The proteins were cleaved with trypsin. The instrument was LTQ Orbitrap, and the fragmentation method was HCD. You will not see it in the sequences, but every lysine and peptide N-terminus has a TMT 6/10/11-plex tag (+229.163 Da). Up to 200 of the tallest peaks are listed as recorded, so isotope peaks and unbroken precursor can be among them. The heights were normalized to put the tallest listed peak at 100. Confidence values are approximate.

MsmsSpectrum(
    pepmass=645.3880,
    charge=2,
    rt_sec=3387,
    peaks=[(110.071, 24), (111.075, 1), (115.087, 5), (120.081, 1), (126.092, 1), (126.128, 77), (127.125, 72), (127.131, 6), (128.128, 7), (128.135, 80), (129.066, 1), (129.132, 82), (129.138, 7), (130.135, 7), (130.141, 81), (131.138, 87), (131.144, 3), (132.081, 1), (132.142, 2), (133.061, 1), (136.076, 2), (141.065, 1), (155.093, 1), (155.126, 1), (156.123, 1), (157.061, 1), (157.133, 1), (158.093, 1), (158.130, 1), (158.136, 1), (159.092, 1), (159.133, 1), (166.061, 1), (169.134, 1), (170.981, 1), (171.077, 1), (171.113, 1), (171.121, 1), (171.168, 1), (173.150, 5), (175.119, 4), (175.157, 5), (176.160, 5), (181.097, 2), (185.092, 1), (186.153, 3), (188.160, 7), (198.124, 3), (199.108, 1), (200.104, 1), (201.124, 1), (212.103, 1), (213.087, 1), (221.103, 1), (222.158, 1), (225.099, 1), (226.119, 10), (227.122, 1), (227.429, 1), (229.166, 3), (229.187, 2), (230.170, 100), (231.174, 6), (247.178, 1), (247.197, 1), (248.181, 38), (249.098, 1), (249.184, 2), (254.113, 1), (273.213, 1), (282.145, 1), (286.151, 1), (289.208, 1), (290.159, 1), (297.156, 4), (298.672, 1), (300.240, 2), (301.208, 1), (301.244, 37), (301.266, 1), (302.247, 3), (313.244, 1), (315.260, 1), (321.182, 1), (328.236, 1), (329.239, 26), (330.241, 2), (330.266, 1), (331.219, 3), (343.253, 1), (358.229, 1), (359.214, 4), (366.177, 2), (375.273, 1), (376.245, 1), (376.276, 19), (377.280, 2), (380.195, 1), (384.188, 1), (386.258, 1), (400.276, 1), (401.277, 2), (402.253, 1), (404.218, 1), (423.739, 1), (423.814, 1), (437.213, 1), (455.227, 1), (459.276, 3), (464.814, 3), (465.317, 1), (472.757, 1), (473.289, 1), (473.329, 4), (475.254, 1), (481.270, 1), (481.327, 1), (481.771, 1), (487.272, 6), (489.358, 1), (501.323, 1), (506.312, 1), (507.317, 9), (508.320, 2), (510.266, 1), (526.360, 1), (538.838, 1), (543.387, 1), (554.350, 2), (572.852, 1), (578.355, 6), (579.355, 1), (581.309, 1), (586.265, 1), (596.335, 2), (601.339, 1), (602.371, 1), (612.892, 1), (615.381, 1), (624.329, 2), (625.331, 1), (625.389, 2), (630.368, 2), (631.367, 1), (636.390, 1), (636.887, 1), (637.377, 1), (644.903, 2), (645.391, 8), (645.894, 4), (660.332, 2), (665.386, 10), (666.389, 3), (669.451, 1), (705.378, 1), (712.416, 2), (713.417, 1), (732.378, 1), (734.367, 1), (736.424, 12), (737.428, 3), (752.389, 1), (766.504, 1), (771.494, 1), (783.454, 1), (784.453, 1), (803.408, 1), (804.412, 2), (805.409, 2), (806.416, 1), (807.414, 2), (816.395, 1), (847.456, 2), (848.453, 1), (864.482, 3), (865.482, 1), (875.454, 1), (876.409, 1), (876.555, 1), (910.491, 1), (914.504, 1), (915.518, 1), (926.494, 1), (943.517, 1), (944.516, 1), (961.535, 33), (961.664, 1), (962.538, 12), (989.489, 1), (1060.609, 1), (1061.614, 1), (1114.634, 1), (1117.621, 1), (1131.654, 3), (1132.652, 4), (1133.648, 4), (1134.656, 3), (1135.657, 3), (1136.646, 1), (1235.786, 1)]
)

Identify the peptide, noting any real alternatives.
VPQASAMK
Probability: 0.99

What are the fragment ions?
{"376.276": "y1", "507.317": "y2", "578.355": "y3", "665.386": "y4", "736.424": "y5", "864.482": "y6", "961.535": "y7", "481.270": "y7++", "329.239": "b1", "554.350": "b3", "625.389": "b4", "712.416": "b5", "783.454": "b6", "914.504": "b7", "847.456": "y6-NH3", "423.739": "y6-H2O++", "943.517": "y7-H2O", "472.757": "y7-NH3++", "301.244": "a1", "526.360": "a3", "645.391": "parent++", "297.156": "internal-PQA", "384.188": "internal-PQAS", "455.227": "internal-PQASA", "586.265": "internal-PQASAM", "230.170": "cleaved tag", "126.128": "reporter ion", "127.125": "reporter ion", "127.131": "reporter ion", "128.128": "reporter ion", "128.135": "reporter ion", "129.132": "reporter ion", "129.138": "reporter ion", "130.135": "reporter ion", "130.141": "reporter ion", "131.138": "reporter ion", "131.144": "reporter ion", "132.142": "reporter ion isotope", "231.174": "cleaved tag isotope", "302.247": "a1 isotope", "330.241": "b1 isotope", "377.280": "y1 isotope", "481.771": "y7++ isotope", "508.320": "y2 isotope", "579.355": "y3 isotope", "645.894": "parent++ isotope", "666.389": "y4 isotope", "713.417": "b5 isotope", "737.428": "y5 isotope", "784.453": "b6 isotope", "848.453": "y6-NH3 isotope", "865.482": "y6 isotope", "944.516": "y7-H2O isotope", "962.538": "y7 isotope"}

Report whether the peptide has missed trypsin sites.
No site was missed.